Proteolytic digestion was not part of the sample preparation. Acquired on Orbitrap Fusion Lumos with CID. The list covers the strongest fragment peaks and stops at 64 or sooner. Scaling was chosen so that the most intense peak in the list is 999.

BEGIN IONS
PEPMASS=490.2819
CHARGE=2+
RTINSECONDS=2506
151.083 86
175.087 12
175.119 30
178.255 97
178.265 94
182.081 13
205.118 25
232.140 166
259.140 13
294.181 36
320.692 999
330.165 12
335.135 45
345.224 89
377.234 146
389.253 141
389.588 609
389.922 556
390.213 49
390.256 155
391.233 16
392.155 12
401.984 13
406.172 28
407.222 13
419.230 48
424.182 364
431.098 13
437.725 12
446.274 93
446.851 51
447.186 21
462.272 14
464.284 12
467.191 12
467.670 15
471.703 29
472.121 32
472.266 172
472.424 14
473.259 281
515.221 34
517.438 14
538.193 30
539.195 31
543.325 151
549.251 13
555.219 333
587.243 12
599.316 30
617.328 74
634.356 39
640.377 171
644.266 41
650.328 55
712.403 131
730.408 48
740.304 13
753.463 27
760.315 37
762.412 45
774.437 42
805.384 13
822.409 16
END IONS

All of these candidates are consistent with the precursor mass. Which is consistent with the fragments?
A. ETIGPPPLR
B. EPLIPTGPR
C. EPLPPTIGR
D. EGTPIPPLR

C, which is EPLPPTIGR.

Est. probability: 0.99
Marked peaks: 175.119 = y1+; 232.140 = y2+; 320.692 = y6++; 345.224 = y3+; 377.234 = y7++; 419.230 = b4-H2O+; 446.274 = y4+; 543.325 = y5+; 617.328 = b6-H2O+; 640.377 = y6+; 730.408 = b7-H2O+; 753.463 = y7+
Likely also present: GNYGYGQGY/2 at m/z 489.70, with 182.081 = y1+; 335.135 = b3+; 392.155 = b4+; 424.182 = y4+; 555.219 = b5+; 587.243 = y5+; 644.266 = y6+; 740.304 = b7+